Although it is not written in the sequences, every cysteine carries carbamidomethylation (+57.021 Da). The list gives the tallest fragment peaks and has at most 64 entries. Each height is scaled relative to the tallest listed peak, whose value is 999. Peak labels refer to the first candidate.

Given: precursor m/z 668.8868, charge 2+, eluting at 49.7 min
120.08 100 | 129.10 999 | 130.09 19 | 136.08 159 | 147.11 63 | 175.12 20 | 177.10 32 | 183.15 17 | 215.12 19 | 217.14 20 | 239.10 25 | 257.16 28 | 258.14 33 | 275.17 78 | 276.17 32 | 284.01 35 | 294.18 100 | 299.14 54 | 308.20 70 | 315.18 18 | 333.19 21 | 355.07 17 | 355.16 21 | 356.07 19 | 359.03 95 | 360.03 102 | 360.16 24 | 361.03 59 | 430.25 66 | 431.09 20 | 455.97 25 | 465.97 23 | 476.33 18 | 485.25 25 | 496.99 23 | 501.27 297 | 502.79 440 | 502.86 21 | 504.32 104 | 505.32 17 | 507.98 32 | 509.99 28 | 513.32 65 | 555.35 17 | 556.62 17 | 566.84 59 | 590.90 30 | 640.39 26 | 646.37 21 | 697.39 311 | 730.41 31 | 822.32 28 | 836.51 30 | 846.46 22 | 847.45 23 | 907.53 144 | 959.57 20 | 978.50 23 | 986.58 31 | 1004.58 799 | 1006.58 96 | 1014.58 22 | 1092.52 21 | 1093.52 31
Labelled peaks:
  147.11 y1
  275.17 y2
  501.27 y4
  697.39 y6
  907.53 y8
  1004.58 y9
  502.79 y9 2+
  566.84 y10 2+
  333.19 b3
  430.25 b4
  640.39 b6
  836.51 b8
  129.10 y1-H2O
  130.09 y1-NH3
  257.16 y2-H2O
  258.14 y2-NH3
  986.58 y9-H2O
  315.18 b3-H2O
  177.10 a2
  276.17 int. FK
  294.18 int. PVP
  308.20 int. PPI
  355.16 int. PEQ
  504.32 int. PPIPV
  120.08 immonium F
Match: GFKPPIPVPEQK (prob. 99%)
Modifications: none | Formula: C64H101N15O16 | Calculated monoisotopic mass: 1335.7551 Da | Mass error: +3.0 ppm | Intensity explained: 74% | Bond coverage: 7 of 11 | Order not fixed by the main ion series: G1-F2, P5-I6, P7-V8, P9-E10

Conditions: The sample was prepared from Homo sapiens. The fragments were produced by HCD.